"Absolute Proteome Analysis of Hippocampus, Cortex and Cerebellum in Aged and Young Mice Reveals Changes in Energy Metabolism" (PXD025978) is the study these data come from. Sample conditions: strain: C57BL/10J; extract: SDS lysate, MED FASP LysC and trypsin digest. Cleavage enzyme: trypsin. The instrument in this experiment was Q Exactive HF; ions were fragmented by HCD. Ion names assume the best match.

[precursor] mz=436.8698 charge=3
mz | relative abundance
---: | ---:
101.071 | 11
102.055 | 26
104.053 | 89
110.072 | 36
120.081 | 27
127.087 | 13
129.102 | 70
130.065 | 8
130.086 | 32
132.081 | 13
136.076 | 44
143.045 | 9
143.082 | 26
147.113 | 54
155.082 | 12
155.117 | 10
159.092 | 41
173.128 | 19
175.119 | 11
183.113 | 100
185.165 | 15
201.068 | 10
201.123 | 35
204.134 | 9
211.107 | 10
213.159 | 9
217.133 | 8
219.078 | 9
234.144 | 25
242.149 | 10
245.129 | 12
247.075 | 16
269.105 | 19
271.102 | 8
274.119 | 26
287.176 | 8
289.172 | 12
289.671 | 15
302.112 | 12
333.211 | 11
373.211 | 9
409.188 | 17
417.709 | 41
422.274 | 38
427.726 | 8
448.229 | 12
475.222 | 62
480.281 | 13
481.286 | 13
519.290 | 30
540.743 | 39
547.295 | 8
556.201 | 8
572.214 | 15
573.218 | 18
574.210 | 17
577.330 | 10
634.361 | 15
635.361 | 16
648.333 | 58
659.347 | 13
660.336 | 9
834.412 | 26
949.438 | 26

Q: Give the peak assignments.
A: Imm-M (104.053), y1-H2O (129.102), y7 2+ (475.222), y5 (648.333), y1 (147.113), Imm-W (159.092), y6 2+ (417.709), y8 2+ (540.743), a2 (201.123), y1-NH3 (130.086), y4 (519.290), y6 (834.412), a1 (102.055), y7 (949.438), int DW-CO (274.119), y2 (234.144), int MD (247.075), int DW (302.112), b2-H2O (211.107), int MD-CO (219.078)

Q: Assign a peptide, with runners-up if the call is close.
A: EVMDWEERSK (firm)
Probably co-isolated: MHSSEVGPFVSK/3 at m/z 435.55, with b2 (269.105), y3 (333.211), y4 (480.281), b5 (572.214), y6 (634.361)